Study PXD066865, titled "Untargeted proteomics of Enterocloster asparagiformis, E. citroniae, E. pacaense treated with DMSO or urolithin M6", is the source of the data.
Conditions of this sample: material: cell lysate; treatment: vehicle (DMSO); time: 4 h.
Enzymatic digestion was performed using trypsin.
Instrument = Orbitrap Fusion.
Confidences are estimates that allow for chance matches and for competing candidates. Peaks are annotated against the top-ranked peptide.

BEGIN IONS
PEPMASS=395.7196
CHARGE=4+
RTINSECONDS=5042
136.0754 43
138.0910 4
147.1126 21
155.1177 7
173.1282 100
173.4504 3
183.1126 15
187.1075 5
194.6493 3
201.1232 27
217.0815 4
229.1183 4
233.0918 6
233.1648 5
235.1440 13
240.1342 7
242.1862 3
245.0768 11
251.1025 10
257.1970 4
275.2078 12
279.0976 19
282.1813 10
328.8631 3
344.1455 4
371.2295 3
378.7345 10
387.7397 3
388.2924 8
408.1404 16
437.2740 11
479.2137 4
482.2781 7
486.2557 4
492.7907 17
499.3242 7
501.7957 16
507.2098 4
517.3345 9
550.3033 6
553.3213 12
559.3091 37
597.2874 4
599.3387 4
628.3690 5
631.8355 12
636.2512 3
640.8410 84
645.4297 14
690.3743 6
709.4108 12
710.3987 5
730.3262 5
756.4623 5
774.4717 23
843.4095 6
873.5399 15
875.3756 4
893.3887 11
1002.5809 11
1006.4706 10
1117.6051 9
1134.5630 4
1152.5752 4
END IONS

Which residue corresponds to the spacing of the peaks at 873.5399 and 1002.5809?
Between the peaks lies a gap of 129.0410, matching glutamate (E), for which the residue mass is 129.0426.

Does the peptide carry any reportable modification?
No modification to report.

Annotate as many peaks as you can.
147.1126 y1 +K | 275.2078 y2 +K | 388.2924 y3 +I | 194.6493 y3^2+ | 517.3345 y4 +E | 645.4297 y5 +K | 774.4717 y6 +E | 387.7397 y6^2+ | 873.5399 y7 +V | 437.2740 y7^2+ | 1002.5809 y8 +E | 501.7957 y8^2+ | 1117.6051 y9 +D | 559.3091 y9^2+ | 640.8410 y10^2+ +Y | 690.3743 y11^2+ +V | 201.1232 b2 +VT | 257.1970 y2-H2O | 499.3242 y4-H2O | 756.4623 y6-H2O | 378.7345 y6-H2O^2+ | 492.7907 y8-H2O^2+ | 550.3033 y9-H2O^2+ | 631.8355 y10-H2O^2+ | 183.1126 b2-H2O | 282.1813 b3-H2O | 173.1282 a2 | 217.0815 int. DE-CO | 229.1183 int. EV | 242.1862 int. IK | 245.0768 int. DE | 251.1025 int. YD-CO | 279.0976 int. YD | 344.1455 int. DEV | 371.2295 int. KEI | 408.1404 int. YDE | 479.2137 int. TVYD | 486.2557 int. EVEK | 507.2098 int. VYDE | 136.0754 imm(Y)

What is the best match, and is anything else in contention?
VTVYDEVEKEIKK (0.99)

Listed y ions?
y1, y2, y3, y4, y5, y6, y7, y8, y9, y10 and y11.